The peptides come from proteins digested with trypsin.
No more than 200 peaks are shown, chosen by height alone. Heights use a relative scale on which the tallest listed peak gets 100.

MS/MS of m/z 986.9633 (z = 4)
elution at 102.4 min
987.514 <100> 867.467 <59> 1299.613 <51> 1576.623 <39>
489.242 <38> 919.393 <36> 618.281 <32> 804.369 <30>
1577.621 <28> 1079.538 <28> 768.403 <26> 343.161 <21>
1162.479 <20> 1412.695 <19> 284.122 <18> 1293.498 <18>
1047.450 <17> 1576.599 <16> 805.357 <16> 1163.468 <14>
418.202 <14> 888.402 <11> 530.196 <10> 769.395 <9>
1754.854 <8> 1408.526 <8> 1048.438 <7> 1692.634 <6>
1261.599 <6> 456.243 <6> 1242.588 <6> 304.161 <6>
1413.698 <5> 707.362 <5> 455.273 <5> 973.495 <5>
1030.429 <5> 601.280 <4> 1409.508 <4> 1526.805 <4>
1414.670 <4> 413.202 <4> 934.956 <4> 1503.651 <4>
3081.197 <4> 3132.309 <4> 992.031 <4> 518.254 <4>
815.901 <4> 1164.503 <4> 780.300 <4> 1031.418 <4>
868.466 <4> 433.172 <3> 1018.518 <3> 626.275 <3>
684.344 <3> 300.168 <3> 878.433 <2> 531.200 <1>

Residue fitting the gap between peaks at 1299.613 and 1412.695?
The spacing of 113.082 matches leucine or isoleucine (L/I), whose residue mass is 113.084.

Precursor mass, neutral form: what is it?
3943.824 Da, obtained as 4 × (m/z − 1.00728).

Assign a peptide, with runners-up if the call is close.
1. NIARPTDVPDYGLLNDLLWSDPADMDQDWEANER [90%]

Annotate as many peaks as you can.
  284.122 internal-DPA
  300.168 internal-LW
  304.161 y2
  343.161 internal-LND
  413.202 internal-PTDV
  418.202 y3
  433.172 internal-PDYG
  455.273 b4
  456.243 internal-LLND
  489.242 y4
  618.281 y5
  768.403 b7
  780.300 y13-NH3++
  804.369 y6
  867.467 b8
  868.466 b8 iso1
  919.393 y7
  1030.429 y8-NH3
  1047.450 y8
  1079.538 b10
  1162.479 y9
  1242.588 b11
  1293.498 y10
  1299.613 b12
  1408.526 y11
  1412.695 b13
  1413.698 b13 iso1
  1576.623 y13
  1577.621 y13 iso1
  1754.854 b16